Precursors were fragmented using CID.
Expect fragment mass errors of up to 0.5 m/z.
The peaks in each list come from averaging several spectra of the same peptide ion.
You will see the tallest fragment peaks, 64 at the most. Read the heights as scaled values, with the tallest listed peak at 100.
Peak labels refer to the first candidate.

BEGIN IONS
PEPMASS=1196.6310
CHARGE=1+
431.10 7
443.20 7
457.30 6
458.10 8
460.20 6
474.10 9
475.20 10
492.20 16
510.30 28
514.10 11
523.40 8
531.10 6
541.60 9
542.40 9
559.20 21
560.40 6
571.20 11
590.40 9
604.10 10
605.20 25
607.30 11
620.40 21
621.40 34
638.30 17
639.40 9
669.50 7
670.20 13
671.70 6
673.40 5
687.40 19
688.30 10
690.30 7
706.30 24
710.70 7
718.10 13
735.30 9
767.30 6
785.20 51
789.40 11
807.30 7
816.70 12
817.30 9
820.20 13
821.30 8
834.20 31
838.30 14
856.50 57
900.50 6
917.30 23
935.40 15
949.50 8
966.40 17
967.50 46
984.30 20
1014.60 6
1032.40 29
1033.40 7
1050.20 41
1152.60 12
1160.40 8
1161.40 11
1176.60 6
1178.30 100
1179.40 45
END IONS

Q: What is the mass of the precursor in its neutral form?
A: M = (m/z − 1.00728) × 1 = 1195.624 Da.

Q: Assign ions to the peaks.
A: 510.30 [y4]; 638.30 [y5]; 785.20 [y6]; 856.50 [y7]; 984.30 [y8]; 559.20 [b5]; 687.40 [b6]; 834.20 [b7]; 935.40 [b8]; 1050.20 [b9]; 492.20 [y4-18]; 838.30 [y7-18]; 966.40 [y8-18]; 967.50 [y8-17]; 917.30 [b8-18]; 1032.40 [b9-18]; 688.30 [b6 M+1]; 1033.40 [b9-18 M+1]

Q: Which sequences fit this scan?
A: LVQAFQFTDK
Estimated probability: 0.99

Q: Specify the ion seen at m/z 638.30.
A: The ion y5 gives the peak at m/z 638.30; it corresponds to the last 5 residues (QFTDK), charge 1+.